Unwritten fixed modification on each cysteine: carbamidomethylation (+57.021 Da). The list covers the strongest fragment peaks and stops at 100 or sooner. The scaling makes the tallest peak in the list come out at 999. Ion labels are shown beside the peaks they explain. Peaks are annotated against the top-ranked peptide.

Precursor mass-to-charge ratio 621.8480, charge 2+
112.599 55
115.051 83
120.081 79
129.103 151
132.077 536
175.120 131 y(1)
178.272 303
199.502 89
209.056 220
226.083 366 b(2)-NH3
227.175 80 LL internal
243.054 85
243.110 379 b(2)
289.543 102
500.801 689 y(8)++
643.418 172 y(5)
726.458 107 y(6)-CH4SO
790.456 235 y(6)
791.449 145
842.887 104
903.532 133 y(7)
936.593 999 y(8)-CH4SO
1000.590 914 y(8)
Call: NQPLM(+15.99)ELLLR
Probability correct: 0.99
Calculated mass: 1241.6802 Da
Matched intensity: 68%
Bonds covered: 5 of 9
Species: Homo sapiens
Observed mass: 1241.681 Da
Residues the ladder does not order: N1-Q2, E6-L9

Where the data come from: Source species: Homo sapiens. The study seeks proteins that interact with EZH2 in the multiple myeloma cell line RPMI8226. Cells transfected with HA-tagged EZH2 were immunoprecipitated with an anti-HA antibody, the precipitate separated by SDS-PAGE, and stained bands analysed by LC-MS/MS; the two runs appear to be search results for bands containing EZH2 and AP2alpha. Proteins were cut into peptides with trypsin. Instrument: LTQ Orbitrap; fragmentation: HCD.